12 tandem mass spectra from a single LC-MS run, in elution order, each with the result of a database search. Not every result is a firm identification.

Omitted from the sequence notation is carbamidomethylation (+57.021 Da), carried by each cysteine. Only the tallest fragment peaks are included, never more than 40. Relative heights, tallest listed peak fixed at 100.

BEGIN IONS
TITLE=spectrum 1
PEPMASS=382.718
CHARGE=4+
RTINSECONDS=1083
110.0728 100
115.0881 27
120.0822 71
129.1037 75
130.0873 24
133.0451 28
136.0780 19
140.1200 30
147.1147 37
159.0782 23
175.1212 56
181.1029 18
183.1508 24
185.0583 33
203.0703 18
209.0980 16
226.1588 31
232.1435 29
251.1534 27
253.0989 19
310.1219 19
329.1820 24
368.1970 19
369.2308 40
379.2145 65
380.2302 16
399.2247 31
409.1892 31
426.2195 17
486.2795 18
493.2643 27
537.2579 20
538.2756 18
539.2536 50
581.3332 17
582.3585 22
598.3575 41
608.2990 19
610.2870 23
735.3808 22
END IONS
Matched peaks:
y1	147.1147
b2	226.1588
y1-H2O	129.1037
y1-NH3	130.0873
y8-H2O^2+	486.2795
Proposed peptides:
- KPPTDEELKETIK | 0.60
- another sequence or form | 0.40

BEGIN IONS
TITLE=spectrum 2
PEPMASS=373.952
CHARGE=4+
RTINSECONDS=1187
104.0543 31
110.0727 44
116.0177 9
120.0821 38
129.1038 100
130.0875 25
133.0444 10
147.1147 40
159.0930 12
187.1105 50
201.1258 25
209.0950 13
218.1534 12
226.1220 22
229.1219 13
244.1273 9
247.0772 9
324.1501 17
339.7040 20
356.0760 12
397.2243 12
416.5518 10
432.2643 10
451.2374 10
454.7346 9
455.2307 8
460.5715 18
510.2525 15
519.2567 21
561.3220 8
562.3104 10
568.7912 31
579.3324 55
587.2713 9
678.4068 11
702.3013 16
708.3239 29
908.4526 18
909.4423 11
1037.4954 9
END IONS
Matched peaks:
y8	908.4526
y8^2+	454.7346
y9	1037.4954
y9^2+	519.2567
y10^2+	568.7912
b2	244.1273
y9-H2O^2+	510.2525
b2-H2O	226.1220
imm(F)	120.0821
Proposed peptides:
- KDLVEGFTDAEIR | 0.90
PTMs: none

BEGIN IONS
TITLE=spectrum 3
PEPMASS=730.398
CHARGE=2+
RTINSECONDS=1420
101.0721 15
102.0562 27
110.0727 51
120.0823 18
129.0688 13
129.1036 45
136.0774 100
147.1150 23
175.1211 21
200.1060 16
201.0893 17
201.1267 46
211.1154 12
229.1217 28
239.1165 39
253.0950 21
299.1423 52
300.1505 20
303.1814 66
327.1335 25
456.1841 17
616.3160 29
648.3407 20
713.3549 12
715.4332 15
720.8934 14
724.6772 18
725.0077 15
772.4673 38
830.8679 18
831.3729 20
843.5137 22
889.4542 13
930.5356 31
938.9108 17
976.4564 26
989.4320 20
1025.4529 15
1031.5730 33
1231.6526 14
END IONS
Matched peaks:
y1	147.1150
y7	715.4332
y8	772.4673
y9	843.5137
y10	930.5356
y11	1031.5730
y13	1231.6526
b2	229.1217
b3	300.1505
y1-H2O	129.1036
a1	102.0562
a2	201.1267
Proposed peptides:
- EVAETSAGPSVVSVK | 0.99
PTMs: none

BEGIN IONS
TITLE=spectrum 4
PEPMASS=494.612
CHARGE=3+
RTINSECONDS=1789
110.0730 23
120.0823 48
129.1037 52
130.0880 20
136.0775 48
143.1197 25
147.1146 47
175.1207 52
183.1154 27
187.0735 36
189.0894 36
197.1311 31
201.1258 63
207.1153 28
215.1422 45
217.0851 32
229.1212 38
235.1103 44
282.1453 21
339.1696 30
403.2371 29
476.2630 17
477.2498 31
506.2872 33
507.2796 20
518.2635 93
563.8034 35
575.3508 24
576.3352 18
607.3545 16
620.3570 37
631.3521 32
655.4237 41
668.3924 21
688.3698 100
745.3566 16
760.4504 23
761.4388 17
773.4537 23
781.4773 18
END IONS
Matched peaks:
y1	175.1207
y5	668.3924
y6	781.4773
y8^2+	506.2872
y9^2+	563.8034
a2	215.1422
imm(H)	110.0730
Proposed peptides:
- ELLDTELDLHKR | 0.90
PTMs: none

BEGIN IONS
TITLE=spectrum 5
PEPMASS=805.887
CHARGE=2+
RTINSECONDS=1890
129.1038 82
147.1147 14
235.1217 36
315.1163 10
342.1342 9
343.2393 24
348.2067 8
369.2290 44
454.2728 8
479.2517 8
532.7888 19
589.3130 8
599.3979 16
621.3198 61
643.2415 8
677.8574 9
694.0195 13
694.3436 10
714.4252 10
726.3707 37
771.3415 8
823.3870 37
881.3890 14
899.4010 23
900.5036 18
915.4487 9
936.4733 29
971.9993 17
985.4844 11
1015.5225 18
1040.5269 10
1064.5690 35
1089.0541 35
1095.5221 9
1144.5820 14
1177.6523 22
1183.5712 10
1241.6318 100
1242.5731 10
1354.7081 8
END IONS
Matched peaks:
y3	369.2290
y11	1183.5712
b3	315.1163
Proposed peptides:
- CPGLSGEDTIPDPPR | 0.55
- KIGCGNVCENSPFK picked at isotope +1 | 0.05
- another sequence or form | 0.40
Different peptides fit this precursor.

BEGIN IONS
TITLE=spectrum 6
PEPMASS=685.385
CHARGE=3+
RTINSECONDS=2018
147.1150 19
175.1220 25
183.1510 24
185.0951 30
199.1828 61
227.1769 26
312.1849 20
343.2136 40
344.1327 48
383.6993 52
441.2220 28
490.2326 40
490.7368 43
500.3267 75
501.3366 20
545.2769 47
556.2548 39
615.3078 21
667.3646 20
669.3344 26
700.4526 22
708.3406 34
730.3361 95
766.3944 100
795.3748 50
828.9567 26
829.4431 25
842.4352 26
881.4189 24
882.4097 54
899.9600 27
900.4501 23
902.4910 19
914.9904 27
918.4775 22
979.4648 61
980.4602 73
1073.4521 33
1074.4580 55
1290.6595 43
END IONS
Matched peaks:
y1	147.1150
y4	500.3267
y6	700.4526
y16^2+	828.9567
b2	227.1769
a2	199.1828
Proposed peptides:
- LLNGPGDVETGTSITVPQKK | 0.90
PTMs: none
Likely also present: KDEELDPMDPSSYSDAPR, charge 3, m/z 684.64; its peaks: y1 175.1220, y3 343.2136, y5 545.2769, b5 615.3078, y6 708.3406, b6 730.3361, y7 795.3748, y8 882.4097, y9 979.4648

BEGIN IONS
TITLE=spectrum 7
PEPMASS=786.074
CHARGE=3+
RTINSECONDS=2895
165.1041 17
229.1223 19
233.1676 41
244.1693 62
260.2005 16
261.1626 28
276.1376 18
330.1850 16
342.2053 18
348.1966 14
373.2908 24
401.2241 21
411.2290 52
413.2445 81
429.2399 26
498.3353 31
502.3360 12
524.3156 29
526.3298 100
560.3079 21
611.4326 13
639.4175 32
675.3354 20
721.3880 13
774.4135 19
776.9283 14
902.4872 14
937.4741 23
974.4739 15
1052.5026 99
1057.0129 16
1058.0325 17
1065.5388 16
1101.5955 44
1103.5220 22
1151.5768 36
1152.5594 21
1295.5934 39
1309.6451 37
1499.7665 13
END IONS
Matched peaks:
y9	974.4739
y14	1499.7665
y20^2+	1058.0325
b15^2+	776.9283
b9-NH3	937.4741
b10-H2O	1065.5388
Proposed peptides:
- LQGDSEVKPEVSLGLEDCPGVK | 0.60
- IGELEDESLSRACHQQNKIK picked at isotope +1 | 0.05
- another sequence or form | 0.35
Different peptides fit this precursor.

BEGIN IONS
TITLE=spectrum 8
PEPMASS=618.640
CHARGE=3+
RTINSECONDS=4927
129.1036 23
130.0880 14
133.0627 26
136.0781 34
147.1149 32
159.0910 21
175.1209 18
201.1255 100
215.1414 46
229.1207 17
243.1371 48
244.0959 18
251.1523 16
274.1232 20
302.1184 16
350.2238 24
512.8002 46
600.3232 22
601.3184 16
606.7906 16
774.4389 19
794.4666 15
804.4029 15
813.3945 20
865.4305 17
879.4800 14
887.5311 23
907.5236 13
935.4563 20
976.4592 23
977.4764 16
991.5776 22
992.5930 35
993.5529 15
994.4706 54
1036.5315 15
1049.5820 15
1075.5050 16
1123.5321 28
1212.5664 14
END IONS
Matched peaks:
y1	147.1149
y8	976.4592
y9	1075.5050
y10	1212.5664
y10^2+	606.7906
y13^2+	813.3945
b2	229.1207
y1-H2O	129.1036
y1-NH3	130.0880
y13-H2O^2+	804.4029
a2	201.1255
int IHV	350.2238
imm(W)	159.0910
Proposed peptides:
- DLNWIHVQDAEEAWK | 0.90
PTMs: none

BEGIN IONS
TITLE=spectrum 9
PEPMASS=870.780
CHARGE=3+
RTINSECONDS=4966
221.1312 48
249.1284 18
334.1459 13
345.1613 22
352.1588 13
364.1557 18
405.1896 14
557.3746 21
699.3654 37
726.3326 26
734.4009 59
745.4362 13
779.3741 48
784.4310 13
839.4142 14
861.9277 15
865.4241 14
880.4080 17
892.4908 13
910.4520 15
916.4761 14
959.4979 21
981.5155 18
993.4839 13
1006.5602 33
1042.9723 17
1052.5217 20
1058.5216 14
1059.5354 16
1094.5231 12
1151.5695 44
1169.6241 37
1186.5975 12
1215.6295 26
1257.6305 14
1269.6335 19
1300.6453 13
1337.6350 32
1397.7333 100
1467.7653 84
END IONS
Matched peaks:
y8	1058.5216
y9	1186.5975
y10	1257.6305
y12	1467.7653
y12^2+	734.4009
y16^2+	959.4979
y18^2+	1059.5354
b3	364.1557
a2	221.1312
Proposed peptides:
- TFDETVSTYVPLAQQVEDFHKR | 0.90
PTMs: none

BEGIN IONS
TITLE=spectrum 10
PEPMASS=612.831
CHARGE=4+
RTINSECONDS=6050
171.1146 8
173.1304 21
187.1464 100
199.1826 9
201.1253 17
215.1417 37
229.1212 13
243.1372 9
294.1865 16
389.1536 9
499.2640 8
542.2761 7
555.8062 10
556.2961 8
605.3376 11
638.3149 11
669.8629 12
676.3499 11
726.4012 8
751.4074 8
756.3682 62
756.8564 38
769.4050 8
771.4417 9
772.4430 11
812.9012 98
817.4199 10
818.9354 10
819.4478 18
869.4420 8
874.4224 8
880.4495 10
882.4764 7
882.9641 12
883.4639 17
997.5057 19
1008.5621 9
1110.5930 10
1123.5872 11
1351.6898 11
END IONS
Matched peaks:
y10	997.5057
y10^2+	499.2640
y11	1110.5930
y11^2+	555.8062
Proposed peptides:
- [-17.0265]-QPSLLAPPGPPNWLGPPTQSGTPR | 0.60
- another sequence or form | 0.40

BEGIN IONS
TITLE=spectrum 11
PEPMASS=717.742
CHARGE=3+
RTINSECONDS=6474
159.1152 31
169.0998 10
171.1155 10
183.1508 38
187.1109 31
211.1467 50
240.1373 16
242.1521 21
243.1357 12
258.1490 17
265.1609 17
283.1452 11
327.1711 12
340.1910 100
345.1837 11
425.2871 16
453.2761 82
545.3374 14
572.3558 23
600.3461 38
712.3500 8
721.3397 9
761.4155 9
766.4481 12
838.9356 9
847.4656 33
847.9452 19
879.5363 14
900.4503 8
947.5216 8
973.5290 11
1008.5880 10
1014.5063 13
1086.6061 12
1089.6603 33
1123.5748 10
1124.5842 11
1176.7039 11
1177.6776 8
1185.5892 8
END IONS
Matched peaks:
y9	1008.5880
y16^2+	847.4656
y18^2+	947.5216
b2	187.1109
b3	258.1490
b4	345.1837
y10-H2O	1089.6603
y10-H2O^2+	545.3374
y11-H2O	1176.7039
y11-NH3	1177.6776
y16-NH3^2+	838.9356
b2-H2O	169.0998
b3-H2O	240.1373
b4-H2O	327.1711
b8-H2O	712.3500
a2	159.1152
Proposed peptides:
- SVASIGNTLNSVHLAVEALQK | 0.85
- another sequence or form | 0.15
PTMs: none

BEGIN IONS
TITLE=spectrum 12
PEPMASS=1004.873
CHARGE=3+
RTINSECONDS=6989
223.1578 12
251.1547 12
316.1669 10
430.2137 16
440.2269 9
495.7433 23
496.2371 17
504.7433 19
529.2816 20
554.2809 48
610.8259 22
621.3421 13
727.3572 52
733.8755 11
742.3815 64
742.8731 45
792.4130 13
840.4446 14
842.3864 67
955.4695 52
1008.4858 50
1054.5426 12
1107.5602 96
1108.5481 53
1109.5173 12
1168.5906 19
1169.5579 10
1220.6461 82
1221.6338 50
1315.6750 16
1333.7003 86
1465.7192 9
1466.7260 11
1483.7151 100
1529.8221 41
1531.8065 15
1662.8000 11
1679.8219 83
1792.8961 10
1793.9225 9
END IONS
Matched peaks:
y10	1220.6461
y10^2+	610.8259
y11	1333.7003
b15	1679.8219
b16	1792.8961
b15-NH3	1662.8000
b20-NH3^2+	1168.5906
Proposed peptides:
- FSQELLSNGELNHLPLKERM[+15.9949]VEIGSR | 0.60
- another sequence or form | 0.40

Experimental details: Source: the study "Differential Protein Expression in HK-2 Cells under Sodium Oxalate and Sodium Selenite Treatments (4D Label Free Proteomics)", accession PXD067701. The sample was prepared from Homo sapiens. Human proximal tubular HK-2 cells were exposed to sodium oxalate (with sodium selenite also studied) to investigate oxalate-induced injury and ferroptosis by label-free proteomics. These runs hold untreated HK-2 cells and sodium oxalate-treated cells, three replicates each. Conditions of this sample: strain: HK-2; material: cells; treatment: sodium oxalate. Enzymatic digestion was performed using trypsin. The measurements used Q Exactive as the mass spectrometer and HCD for fragmentation.